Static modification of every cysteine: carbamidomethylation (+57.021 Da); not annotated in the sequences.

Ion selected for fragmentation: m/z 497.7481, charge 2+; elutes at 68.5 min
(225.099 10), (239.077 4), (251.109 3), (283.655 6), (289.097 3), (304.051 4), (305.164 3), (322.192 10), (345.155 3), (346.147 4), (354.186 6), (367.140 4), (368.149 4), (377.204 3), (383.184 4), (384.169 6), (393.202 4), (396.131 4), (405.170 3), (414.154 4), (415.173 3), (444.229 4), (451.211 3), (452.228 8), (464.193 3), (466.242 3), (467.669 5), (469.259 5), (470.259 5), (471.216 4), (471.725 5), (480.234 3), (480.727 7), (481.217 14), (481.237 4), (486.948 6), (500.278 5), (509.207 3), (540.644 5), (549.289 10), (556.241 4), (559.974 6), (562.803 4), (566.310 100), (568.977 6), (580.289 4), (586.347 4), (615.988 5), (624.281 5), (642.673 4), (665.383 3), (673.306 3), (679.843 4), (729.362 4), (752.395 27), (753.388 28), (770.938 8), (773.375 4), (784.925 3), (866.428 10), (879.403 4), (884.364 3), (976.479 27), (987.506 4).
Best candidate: QNWPFFR, high
Elemental formula: C49H63N13O10
Mass error: -0.4 ppm
Share of listed intensity explained: 41%
Neutral mass: 993.482 Da
Order not shown by the fragments: F6-R7
Peak assignments: b2-H2O at 225.099 | y4²⁺ at 283.655 | y2-NH3 at 305.164 | y2 at 322.192 | y3-NH3 at 452.228 | y3 at 469.259 | b4-NH3 at 509.207 | y4-NH3 at 549.289 | y4 at 566.310 | b5 at 673.306 | y5 at 752.395 | y6 at 866.428

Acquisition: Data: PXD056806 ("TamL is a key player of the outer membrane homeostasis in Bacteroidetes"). The origin of the sample is Flavobacterium johnsoniae. Sample details: medium: CYE medium. The proteins had been digested by trypsin. What were the spectra measured on? timsTOF Pro.